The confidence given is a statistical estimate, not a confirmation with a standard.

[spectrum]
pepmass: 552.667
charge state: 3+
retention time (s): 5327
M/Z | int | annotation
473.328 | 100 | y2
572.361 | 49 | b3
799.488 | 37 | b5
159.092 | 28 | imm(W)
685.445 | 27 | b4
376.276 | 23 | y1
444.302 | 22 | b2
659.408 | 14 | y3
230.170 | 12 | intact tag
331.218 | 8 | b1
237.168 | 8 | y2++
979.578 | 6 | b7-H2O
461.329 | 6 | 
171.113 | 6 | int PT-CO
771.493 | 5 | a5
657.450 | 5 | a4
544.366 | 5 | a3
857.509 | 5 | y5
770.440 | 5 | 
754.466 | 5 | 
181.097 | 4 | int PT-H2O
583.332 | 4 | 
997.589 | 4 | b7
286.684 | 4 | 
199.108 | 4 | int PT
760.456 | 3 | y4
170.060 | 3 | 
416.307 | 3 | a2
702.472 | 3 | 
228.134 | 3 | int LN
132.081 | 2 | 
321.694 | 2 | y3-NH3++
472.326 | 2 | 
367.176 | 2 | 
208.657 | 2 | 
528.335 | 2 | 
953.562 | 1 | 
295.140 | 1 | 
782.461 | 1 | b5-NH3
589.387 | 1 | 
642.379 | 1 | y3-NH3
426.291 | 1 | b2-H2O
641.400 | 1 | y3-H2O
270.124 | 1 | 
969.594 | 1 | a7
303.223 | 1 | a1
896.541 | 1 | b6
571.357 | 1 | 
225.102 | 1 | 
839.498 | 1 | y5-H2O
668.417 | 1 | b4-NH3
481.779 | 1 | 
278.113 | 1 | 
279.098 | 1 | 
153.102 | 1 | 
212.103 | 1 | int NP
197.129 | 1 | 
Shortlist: {"(+229.16)-TIQLNPTWPK(+229.16)": "high, 99%"}
Monoisotopic mass: 1654.9812 Da
Share of listed intensity explained: 88%
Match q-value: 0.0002
From protein: Stress-induced-phosphoprotein 1 (Stip1, Q9VPN5)
Residues: 64-73
Species: Drosophila melanogaster
Residues the ladder does not order: none

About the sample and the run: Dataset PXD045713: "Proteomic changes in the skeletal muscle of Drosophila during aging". The sample derives from Drosophila melanogaster. Thoraces (50 per sample) homogenised in 8 M urea, LysC/trypsin digestion, TMT 10-plex labelling, pooled, basic pH reverse-phase fractionation, acidic pH C18 nanoLC-MS/MS on Orbitrap Fusion, data-dependent HCD. Conditions of this sample: run type: fraction series; strain: w1118; material: thorax (skeletal muscle), male; mixed conditions: age 1 week and 8 weeks; fraction: 10. Digestion of the proteins employed trypsin. Which instrument and fragmentation? Orbitrap Fusion and HCD.